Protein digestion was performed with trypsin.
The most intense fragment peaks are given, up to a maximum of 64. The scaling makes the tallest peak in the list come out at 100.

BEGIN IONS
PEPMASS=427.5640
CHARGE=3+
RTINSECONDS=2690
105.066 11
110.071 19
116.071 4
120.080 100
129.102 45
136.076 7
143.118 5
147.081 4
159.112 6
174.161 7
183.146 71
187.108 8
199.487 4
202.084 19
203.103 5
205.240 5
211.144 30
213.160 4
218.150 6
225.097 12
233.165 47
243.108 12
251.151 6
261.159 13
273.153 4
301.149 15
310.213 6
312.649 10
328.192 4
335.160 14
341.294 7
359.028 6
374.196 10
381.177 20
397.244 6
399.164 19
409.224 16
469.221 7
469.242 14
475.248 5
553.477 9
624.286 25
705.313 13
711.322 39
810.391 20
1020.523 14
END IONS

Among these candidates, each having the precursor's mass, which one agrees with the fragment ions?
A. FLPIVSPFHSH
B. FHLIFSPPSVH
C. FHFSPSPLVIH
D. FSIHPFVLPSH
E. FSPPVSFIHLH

A
Totals of matched b and y ions: 7 for A, 0 for B, 0 for C, 1 for D and 0 for E.

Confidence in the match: 99%
Explained peaks: 110.071 = immonium H, 120.080 = immonium F, 159.112 = VS-CO internal, 187.108 = VS internal, 211.144 = LP internal, 213.160 = IV internal, 225.097 = y2-H2O, 233.165 = a2, 243.108 = y2, 261.159 = b2, 310.213 = PIV internal, 312.649 = y5(2+), 397.244 = PIVS internal, 469.221 = SPFH internal, 624.286 = y5, 711.322 = y6, 810.391 = y7, 1020.523 = y9